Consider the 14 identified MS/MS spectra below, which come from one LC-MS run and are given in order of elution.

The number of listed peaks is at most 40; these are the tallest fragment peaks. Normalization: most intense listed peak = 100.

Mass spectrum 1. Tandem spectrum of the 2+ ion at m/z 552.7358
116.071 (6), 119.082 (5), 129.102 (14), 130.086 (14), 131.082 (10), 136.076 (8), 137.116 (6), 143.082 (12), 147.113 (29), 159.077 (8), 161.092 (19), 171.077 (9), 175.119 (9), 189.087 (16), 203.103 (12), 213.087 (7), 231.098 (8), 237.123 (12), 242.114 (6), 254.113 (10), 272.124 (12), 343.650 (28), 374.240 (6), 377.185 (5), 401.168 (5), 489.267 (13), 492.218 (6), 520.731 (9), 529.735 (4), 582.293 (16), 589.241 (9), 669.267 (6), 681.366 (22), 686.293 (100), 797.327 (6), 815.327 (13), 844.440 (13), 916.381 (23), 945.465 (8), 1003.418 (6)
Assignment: TSTEPGC[+125.0477]ER
Chance of being right: 90%
Ions assigned: 175.119 y1, 589.241 y4, 686.293 y5, 343.650 y5^2, 815.327 y6, 916.381 y7, 1003.418 y8, 189.087 b2, 669.267 y5-NH3, 797.327 y6-H2O, 171.077 b2-H2O, 272.124 b3-H2O, 401.168 b4-H2O, 161.092 a2, 203.103 TE-CO internal, 213.087 TE-H2O internal, 231.098 TE internal

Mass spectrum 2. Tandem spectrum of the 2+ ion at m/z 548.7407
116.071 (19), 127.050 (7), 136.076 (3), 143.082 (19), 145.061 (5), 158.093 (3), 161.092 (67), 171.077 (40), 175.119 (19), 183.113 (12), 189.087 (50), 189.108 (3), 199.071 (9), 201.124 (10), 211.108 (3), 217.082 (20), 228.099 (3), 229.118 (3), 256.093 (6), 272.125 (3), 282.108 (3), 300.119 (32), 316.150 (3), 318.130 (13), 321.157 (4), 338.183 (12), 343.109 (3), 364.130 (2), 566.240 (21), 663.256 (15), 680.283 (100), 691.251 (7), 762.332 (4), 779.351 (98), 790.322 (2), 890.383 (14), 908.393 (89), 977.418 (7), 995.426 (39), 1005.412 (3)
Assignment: TSEVNC[+125.0477]YR
Chance of being right: 90%
Ions assigned: 175.119 y1, 338.183 y2, 566.240 y3, 680.283 y4, 779.351 y5, 908.393 y6, 995.426 y7, 189.087 b2, 318.130 b3, 158.093 y1-NH3, 321.157 y2-NH3, 663.256 y4-NH3, 890.383 y6-H2O, 977.418 y7-H2O, 171.077 b2-H2O, 300.119 b3-H2O, 161.092 a2, 199.071 SE-H2O internal, 201.124 EV-CO internal, 211.108 EV-H2O internal, 217.082 SE internal, 229.118 EV internal, 316.150 SEV internal, 343.109 NC[+125.0477] internal, 136.076 Imm-Y

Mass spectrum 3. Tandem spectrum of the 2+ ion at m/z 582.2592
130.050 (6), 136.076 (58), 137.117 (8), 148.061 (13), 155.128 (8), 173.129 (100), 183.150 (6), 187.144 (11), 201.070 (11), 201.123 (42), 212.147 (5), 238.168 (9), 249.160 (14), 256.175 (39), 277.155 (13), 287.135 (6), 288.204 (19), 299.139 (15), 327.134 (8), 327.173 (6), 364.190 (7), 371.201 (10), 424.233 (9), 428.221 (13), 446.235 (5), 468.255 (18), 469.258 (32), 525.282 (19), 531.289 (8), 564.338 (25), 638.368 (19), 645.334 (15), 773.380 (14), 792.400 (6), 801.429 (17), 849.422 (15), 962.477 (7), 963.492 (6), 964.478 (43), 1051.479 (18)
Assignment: TVAM[+15.9949]QQC[+125.0477]IE
Chance of being right: 90%
Ions assigned: 148.061 y1, 201.123 b2, 130.050 y1-H2O, 173.129 a2

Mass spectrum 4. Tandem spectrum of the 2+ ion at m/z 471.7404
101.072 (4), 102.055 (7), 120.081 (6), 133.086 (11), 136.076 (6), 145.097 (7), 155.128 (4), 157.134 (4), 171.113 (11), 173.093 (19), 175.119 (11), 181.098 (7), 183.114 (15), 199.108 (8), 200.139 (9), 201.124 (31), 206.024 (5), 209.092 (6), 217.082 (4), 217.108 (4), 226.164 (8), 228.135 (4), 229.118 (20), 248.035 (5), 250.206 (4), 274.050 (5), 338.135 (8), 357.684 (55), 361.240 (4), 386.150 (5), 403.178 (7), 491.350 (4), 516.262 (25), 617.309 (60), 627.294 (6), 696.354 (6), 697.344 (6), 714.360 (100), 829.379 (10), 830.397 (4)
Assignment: IDPTLC[+125.0477]R
Chance of being right: 90%
Ions assigned: 175.119 y1, 403.178 y2, 516.262 y3, 617.309 y4, 714.360 y5, 357.684 y5^2, 229.118 b2, 386.150 y2-NH3, 696.354 y5-H2O, 201.124 a2, 171.113 PT-CO internal, 181.098 PT-H2O internal, 199.108 PT internal

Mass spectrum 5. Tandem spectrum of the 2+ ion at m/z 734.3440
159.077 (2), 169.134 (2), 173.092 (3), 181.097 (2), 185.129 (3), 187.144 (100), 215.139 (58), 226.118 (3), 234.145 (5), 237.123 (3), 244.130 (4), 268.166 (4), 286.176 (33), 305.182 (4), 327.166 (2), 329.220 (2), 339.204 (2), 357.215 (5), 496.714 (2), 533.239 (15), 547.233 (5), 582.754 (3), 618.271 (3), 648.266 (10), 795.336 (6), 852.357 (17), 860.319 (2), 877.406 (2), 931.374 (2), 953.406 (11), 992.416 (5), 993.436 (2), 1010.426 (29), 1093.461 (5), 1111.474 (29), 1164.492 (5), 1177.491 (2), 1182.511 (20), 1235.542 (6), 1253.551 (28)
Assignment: TLAATGTGFDC[+125.0477]ASK
Chance of being right: 90%
Ions assigned: 234.145 y2, 305.182 y3, 533.239 y4, 648.266 y5, 795.336 y6, 852.357 y7, 953.406 y8, 1010.426 y9, 1111.474 y10, 1182.511 y11, 1253.551 y12, 215.139 b2, 286.176 b3, 357.215 b4, 992.416 y9-H2O, 496.714 y9-H2O^2, 1093.461 y10-H2O, 547.233 y10-H2O^2, 1164.492 y11-H2O, 582.754 y11-H2O^2, 1235.542 y12-H2O, 618.271 y12-H2O^2, 268.166 b3-H2O, 339.204 b4-H2O, 187.144 a2, 329.220 a4, 159.077 TG internal, 173.092 AT internal, 185.129 LA internal, 226.118 AAT-H2O internal, 244.130 AAT internal

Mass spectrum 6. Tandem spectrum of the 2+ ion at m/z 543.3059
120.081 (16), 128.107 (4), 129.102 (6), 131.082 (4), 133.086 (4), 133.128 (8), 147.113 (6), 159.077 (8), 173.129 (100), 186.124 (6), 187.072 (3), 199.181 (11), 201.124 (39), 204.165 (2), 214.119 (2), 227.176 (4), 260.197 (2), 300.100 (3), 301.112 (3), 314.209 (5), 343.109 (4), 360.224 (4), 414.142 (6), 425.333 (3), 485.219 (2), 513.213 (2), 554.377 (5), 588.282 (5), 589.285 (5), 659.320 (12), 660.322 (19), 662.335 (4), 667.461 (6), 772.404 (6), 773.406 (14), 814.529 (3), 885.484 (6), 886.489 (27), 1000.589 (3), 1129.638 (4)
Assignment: TVLIAC[+125.0477]NVK
Chance of being right: 90%
Ions assigned: 147.113 y1, 360.224 y3, 588.282 y4, 659.320 y5, 772.404 y6, 885.484 y7, 201.124 b2, 314.209 b3, 129.102 y1-H2O, 173.129 a2, 186.124 NV-CO internal, 199.181 LI-CO internal, 214.119 NV internal, 227.176 LI internal, 300.100 AC[+125.0477] internal, 343.109 C[+125.0477]N internal, 414.142 AC[+125.0477]N internal, 513.213 AC[+125.0477]NV internal

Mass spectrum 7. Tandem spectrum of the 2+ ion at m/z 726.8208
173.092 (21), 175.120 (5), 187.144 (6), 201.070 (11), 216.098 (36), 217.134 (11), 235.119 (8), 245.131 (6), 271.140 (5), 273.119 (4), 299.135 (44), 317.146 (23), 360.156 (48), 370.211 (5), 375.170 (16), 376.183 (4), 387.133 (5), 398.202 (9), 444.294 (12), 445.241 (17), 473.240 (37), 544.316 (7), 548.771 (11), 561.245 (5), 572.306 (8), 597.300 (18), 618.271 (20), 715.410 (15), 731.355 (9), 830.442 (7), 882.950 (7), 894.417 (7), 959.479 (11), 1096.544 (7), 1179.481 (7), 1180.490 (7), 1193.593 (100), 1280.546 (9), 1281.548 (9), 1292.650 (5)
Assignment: TATGC[+125.0477]YIGWC[+125.0477]K
Chance of being right: 90%
Ions assigned: 375.170 y2, 561.245 y3, 618.271 y4, 731.355 y5, 894.417 y6, 1280.546 y9, 173.092 b2, 1281.548 y9+i
Likely also present: TNTVPFDLVPHEDGVDVAVR/3 at m/z 727.37, with 175.120 y1, 216.098 b2, 317.146 b3, 444.294 y4, 715.410 y7, 830.442 y8, 959.479 y9, 1096.544 y10, 1193.593 y11

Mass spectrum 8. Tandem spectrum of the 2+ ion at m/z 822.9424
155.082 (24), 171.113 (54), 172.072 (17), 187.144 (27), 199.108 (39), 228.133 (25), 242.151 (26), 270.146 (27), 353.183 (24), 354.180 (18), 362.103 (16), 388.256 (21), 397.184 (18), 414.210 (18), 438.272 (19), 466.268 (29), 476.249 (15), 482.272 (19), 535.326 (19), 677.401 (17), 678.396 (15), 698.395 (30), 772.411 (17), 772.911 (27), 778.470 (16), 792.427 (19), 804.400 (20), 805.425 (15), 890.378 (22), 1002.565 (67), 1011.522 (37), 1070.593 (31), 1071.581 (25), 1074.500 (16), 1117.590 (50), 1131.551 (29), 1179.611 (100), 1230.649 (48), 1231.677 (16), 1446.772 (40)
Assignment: TPPGIPAPSEPLLC[+125.0477]K
Chance of being right: 90%
Ions assigned: 698.395 y5, 1011.522 y8, 1179.611 y10, 1446.772 y13, 772.411 y14^2, 199.108 b2, 353.183 b4, 466.268 b5, 171.113 a2, 438.272 a5, 772.911 y14^2+i

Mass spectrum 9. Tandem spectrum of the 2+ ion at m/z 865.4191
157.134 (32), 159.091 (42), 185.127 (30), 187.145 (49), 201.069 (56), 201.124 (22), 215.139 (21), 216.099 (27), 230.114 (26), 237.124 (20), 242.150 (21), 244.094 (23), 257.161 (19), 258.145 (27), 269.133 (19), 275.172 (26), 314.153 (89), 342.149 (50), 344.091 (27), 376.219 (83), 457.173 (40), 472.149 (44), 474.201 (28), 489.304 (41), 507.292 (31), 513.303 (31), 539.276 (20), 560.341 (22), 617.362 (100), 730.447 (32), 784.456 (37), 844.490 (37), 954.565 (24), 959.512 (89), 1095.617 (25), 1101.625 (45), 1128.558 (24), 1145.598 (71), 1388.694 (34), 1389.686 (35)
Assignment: IC[+125.0477]DQWDNLGALTQK
Chance of being right: 90%
Ions assigned: 275.172 y2, 376.219 y3, 489.304 y4, 560.341 y5, 617.362 y6, 730.447 y7, 844.490 y8, 959.512 y9, 1145.598 y10, 1388.694 y12, 342.149 b2, 457.173 b3, 257.161 y2-H2O, 258.145 y2-NH3, 314.153 a2, 157.134 AL-CO internal, 185.127 AL internal, 187.145 LT-CO internal, 215.139 LT internal, 216.099 DQ-CO internal, 230.114 TQ internal, 242.150 LGA internal, 244.094 DQ internal, 344.091 C[+125.0477]D internal, 472.149 C[+125.0477]DQ internal, 159.091 Imm-W, 1389.686 y12+i

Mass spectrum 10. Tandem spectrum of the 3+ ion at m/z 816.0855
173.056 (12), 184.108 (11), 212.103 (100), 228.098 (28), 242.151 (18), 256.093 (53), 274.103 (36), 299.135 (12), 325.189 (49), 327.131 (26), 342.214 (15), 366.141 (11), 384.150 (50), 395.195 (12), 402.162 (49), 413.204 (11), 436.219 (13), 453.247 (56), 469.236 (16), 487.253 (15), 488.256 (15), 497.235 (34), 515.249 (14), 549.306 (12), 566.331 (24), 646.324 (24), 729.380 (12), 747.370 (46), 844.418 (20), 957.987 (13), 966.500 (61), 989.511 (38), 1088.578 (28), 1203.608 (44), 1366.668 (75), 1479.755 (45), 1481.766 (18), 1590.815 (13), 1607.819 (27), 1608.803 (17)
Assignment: DGTAGIPNLQLYDVK[+114.0429]TGTC[+125.0477]LK
Chance of being right: 90%
Ions assigned: 488.256 y3, 646.324 y5, 747.370 y6, 989.511 y7, 1088.578 y8, 1203.608 y9, 1366.668 y10, 1479.755 y11, 1607.819 y12, 966.500 y15^2, 173.056 b2, 274.103 b3, 402.162 b5, 515.249 b6, 957.987 y15-NH3^2, 256.093 b3-H2O, 327.131 b4-H2O, 384.150 b5-H2O, 497.235 b6-H2O, 487.253 a6, 184.108 PN-CO internal, 212.103 PN internal, 242.151 LQ internal, 325.189 IPN internal, 342.214 VK[+114.0429] internal, 453.247 PNLQ internal, 566.331 PNLQL internal

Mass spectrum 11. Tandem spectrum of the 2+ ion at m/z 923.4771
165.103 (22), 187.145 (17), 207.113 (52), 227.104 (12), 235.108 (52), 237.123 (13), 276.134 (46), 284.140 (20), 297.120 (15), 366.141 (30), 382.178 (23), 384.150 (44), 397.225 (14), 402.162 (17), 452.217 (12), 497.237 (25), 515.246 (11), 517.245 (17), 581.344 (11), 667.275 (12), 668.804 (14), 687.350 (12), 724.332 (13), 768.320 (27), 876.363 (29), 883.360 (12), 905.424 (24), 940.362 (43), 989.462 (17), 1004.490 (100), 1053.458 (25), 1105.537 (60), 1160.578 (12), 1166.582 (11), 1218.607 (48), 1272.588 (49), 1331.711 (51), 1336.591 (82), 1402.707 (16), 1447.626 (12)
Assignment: EANSIIITPGYGLC[+125.0477]AAK
Chance of being right: 90%
Ions assigned: 517.245 y4, 687.350 y6, 1004.490 y9, 1105.537 y10, 1331.711 y12, 402.162 b4, 515.246 b5, 297.120 b3-H2O, 384.150 b4-H2O, 497.237 b5-H2O

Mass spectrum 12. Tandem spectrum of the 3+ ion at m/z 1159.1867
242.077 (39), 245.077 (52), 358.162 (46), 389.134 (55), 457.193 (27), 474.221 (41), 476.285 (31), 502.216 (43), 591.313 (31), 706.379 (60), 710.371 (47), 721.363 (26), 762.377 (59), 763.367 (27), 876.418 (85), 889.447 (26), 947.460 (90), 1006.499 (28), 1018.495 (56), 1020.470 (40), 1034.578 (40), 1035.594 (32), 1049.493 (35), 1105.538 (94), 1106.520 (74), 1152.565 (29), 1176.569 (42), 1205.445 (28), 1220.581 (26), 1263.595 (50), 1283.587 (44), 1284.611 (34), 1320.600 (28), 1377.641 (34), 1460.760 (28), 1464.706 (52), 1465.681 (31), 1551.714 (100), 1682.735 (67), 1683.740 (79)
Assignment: GSDELFSTC[+125.0477]VTNGPFIMSSNSASAANGNDSK[+114.0429]K
Chance of being right: 90%
Ions assigned: 476.285 y3, 591.313 y4, 762.377 y6, 876.418 y7, 947.460 y8, 1018.495 y9, 1105.538 y10, 1176.569 y11, 1263.595 y12, 1377.641 y13, 1551.714 y15, 1682.735 y16, 1020.470 y19^2, 389.134 b4, 502.216 b5, 242.077 b3-H2O, 474.221 a5, 245.077 DE internal, 358.162 DEL internal, 1683.740 y16+i

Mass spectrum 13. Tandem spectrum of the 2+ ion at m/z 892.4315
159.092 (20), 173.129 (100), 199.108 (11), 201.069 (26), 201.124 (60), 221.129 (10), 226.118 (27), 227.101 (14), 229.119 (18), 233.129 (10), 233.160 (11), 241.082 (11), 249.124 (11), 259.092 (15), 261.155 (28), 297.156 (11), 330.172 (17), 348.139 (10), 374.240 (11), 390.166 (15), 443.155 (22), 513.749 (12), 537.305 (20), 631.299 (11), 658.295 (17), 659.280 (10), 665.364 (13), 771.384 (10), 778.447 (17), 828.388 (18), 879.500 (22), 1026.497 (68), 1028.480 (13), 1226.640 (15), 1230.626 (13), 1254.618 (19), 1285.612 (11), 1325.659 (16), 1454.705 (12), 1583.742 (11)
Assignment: SIEEAC[+125.0477]FTLQYLNK
Chance of being right: 90%
Ions assigned: 261.155 y2, 374.240 y3, 537.305 y4, 665.364 y5, 778.447 y6, 879.500 y7, 1254.618 y9, 1325.659 y10, 1454.705 y11, 1583.742 y12, 201.124 b2, 173.129 a2, 221.129 FT-CO internal, 241.082 EE-H2O internal, 249.124 FT internal, 259.092 EE internal

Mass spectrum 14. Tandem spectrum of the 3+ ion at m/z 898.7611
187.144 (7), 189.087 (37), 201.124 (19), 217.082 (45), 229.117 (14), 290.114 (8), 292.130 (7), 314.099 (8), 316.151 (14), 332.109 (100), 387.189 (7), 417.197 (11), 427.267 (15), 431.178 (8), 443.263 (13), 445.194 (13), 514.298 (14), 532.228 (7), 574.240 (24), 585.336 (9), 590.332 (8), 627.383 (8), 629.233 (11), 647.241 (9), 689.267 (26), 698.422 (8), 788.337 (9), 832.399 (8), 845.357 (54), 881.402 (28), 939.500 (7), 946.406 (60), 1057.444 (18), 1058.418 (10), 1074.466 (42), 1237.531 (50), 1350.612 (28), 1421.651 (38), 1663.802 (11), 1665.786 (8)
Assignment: SEDLSDIASLK[+114.0429]ALYQTGVDNC[+125.0477]GR
Chance of being right: 90%
Ions assigned: 574.240 y4, 689.267 y5, 788.337 y6, 845.357 y7, 946.406 y8, 1074.466 y9, 1237.531 y10, 1350.612 y11, 1421.651 y12, 1663.802 y13, 832.399 y13^2, 217.082 b2, 332.109 b3, 445.194 b4, 532.228 b5, 1057.444 y9-NH3, 314.099 b3-H2O, 189.087 a2, 417.197 a4, 201.124 LS internal, 229.117 DL internal, 292.130 YQ internal, 316.151 DLS internal, 387.189 SDIA internal, 427.267 LK[+114.0429]A internal, 431.178 DLSD internal, 443.263 SLK[+114.0429] internal, 514.298 ASLK[+114.0429] internal, 590.332 K[+114.0429]ALY internal

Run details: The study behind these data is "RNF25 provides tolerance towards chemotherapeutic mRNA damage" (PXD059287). Organism: Homo sapiens. The study asks how cells tolerate RNA damage caused by the chemotherapeutic nucleoside analogue azacytidine, and identifies RNF25 as a resistance factor and GCN1/GCN2 as mediators of the integrated stress response. Triple-SILAC-labelled HAP1 cells of different genotypes (control AAVS, RNF25, GCN1 or GCN2 knockout) were treated with cytidine or azacytidine for 4 hours. Labels were pooled, and ubiquitylome (diGly) and phosphoproteome enrichments were analysed. Experimental condition: strain: HAP1; material: cells; dose: 5 µM; time: 4 hours; extract: diGly (ubiquitin remnant) peptide enrichment. Protease used: trypsin. MS instrument: Q Exactive Plus | fragmentation: HCD.